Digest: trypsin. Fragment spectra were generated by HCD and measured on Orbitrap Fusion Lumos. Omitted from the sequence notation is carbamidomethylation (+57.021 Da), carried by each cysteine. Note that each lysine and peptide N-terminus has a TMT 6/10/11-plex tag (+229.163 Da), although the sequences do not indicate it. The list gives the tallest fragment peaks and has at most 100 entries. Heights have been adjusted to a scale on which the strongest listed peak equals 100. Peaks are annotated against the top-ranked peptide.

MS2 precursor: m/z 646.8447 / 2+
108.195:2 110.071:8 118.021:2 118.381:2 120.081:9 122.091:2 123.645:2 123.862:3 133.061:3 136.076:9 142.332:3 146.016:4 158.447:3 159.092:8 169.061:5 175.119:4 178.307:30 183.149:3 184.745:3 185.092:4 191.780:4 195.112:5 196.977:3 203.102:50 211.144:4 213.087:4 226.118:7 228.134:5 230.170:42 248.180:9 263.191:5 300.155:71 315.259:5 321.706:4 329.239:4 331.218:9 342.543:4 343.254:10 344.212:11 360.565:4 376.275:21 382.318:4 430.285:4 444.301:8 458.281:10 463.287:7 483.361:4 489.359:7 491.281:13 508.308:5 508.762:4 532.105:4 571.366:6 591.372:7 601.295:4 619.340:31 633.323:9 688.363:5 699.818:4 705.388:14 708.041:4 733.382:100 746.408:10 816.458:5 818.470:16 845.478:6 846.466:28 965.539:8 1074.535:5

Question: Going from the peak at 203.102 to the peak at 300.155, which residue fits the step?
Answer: Subtraction gives 97.053, which matches the residue mass of proline (P) (97.053).

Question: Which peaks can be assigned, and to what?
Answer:
- y2+, 203.102
- y3+, 300.155
- b1+, 344.212
- b2+, 491.281
- b3+, 619.340
- b4+, 733.382
- b5+, 846.466
- y2-H2O+, 185.092
- a2+, 463.287
- a4+, 705.388
- a5+, 818.470
- int PP, 195.112
- int NI, 228.134
- F immonium, 120.081
- whole tag, 230.170

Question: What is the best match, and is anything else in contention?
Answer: NFQNIFPPS (near certain)

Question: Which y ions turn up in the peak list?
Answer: y2 and y3.